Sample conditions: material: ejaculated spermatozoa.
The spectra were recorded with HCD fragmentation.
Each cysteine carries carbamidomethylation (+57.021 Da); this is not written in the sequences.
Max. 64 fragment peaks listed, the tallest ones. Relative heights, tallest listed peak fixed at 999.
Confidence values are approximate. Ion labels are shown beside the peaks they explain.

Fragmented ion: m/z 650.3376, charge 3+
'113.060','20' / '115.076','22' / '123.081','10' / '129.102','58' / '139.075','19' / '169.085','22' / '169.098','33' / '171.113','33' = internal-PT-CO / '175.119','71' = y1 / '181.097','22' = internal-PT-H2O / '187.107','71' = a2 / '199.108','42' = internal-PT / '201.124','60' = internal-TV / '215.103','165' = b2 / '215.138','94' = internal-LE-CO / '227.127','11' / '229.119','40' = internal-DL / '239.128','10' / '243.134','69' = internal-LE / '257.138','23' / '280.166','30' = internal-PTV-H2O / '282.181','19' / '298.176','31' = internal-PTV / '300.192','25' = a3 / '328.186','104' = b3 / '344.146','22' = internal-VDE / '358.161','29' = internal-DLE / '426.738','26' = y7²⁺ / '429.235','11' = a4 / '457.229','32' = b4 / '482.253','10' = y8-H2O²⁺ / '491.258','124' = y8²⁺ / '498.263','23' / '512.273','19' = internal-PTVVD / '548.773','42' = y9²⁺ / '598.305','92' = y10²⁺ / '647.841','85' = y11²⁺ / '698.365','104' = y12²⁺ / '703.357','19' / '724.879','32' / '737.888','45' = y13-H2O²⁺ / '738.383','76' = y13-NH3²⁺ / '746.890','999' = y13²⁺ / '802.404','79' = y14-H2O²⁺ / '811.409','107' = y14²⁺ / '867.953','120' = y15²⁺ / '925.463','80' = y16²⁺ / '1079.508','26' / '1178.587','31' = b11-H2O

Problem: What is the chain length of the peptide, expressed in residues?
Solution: 17 residues in total.

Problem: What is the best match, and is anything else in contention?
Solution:
1. VDLEPTVVDEVRTGTYR	0.99

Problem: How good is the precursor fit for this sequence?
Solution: The calculated m/z comes out at 650.3373, for an error of +0.4 ppm.

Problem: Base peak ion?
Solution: What appears at m/z 746.890 is y13²⁺, namely the last 13 residues (PTVVDEVRTGTYR), charge 2+.

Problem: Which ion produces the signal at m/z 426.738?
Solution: The ion observed at m/z 426.738 is y7²⁺. It represents the last 7 residues (VRTGTYR), charge 2+.